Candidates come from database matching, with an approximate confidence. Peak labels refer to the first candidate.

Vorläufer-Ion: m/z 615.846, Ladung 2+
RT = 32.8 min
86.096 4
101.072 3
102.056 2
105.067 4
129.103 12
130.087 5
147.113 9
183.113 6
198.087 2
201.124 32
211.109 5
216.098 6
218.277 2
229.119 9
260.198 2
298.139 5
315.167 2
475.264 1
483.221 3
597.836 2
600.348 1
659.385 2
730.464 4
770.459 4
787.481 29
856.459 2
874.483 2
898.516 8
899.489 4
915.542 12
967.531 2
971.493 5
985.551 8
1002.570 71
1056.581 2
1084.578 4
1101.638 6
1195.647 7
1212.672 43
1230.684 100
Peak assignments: 147.113 is y1+ +K, 260.198 is y2+ +L, 730.464 is y6+, 787.481 is y7+ +G, 915.542 is y8+ +Q, 1002.570 is y9+ +S, 1101.638 is y10+ +V, 229.119 is b2+ +EV, 971.493 is b9+, 1084.578 is b10+ +L, 129.103 is y1-H2O+, 130.087 is y1-NH3+, 600.348 is y5-NH3+, 770.459 is y7-NH3+, 898.516 is y8-NH3+, 985.551 is y9-NH3+, 211.109 is b2-H2O+, 298.139 is b3-H2O+, 483.221 is b5-H2O+, 102.056 is a1+, 201.124 is a2+, 1056.581 is a10+, 1230.684 is p+, 198.087 is internal SQ-H2O, 216.098 is internal SQ, 315.167 is internal VSQ, 86.096 is imm(L/I), 101.072 is imm(Q)
Possible identities: {"EVSQGLSRNLK": "confident, 99%"}
Elemental formula: C51H91N17O18 | Monoisotopic mass: 1229.6728 Da | Share of listed intensity explained: 82% | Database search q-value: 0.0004 | Species: Homo sapiens

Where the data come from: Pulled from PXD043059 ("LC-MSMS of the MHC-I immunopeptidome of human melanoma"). The analysed material came from Homo sapiens. The peptides under study were measured in the absence of a protease digestion step. Instrument used: orbitrap.